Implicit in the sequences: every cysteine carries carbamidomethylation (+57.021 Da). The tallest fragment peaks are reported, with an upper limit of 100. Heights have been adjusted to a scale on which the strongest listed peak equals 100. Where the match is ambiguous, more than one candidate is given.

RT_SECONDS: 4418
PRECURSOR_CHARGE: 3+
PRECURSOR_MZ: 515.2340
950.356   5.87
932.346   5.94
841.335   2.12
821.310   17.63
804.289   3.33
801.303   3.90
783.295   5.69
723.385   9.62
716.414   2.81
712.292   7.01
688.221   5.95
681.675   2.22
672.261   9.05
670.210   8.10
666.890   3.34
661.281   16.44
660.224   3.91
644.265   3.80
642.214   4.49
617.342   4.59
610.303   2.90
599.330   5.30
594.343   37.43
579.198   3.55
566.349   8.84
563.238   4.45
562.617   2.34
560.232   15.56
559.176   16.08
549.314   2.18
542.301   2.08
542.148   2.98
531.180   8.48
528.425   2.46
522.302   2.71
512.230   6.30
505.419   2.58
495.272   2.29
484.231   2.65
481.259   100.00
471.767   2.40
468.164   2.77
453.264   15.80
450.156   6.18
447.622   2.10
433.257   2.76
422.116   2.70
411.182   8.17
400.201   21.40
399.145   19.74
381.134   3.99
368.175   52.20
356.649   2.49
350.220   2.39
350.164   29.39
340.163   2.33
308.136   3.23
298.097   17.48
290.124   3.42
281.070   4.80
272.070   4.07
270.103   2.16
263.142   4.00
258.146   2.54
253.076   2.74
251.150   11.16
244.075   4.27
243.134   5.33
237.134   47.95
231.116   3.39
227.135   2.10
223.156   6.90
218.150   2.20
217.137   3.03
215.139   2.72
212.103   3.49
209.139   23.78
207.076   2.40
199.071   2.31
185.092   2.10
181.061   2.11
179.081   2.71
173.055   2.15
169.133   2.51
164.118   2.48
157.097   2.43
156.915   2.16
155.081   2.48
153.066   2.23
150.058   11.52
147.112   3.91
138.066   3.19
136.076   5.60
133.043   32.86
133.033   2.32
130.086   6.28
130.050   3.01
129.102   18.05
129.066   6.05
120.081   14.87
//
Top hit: HVMILECTCHIM
Confidence in the match: 0.99
Alternatives: -
Modified residues: only the fixed ones | Chemical formula: C64H106N18O18S4 | Calculated monoisotopic mass: 1542.6815 Da | Mass error: -0.9 ppm | Cleavages seen: 10 of 11 | Observed mass: 1542.680 Da | Residues whose order the peaks leave open: H1-V2
What each peak is: b4 (481.26), b3 (368.18), b2 (237.13), b5 (594.34), immonium C(cam) (133.04), b3-H2O (350.16), a2 (209.14), y3 (400.20), int. TCH (399.15), y6 (821.31), int. CH (298.10), y5 (661.28), int. CTCH (559.18), a4 (453.26), y4 (560.23), y1 (150.06), int. HI (251.15), b6 (723.39), a5 (566.35), int. CHI (411.18), int. HI-CO (223.16), int. TCHI (512.23), y7-H2O (932.35), y7 (950.36), int. LE (243.13), y2 (263.14), int. TCH-H2O (381.13), int. VM (231.12), int. LE-CO (215.14), int. CTC (422.12), int. CH-CO (270.10)

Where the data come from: Enzymatic digestion was performed using trypsin. Instrument = Orbitrap Exploris 480; fragmentation = HCD.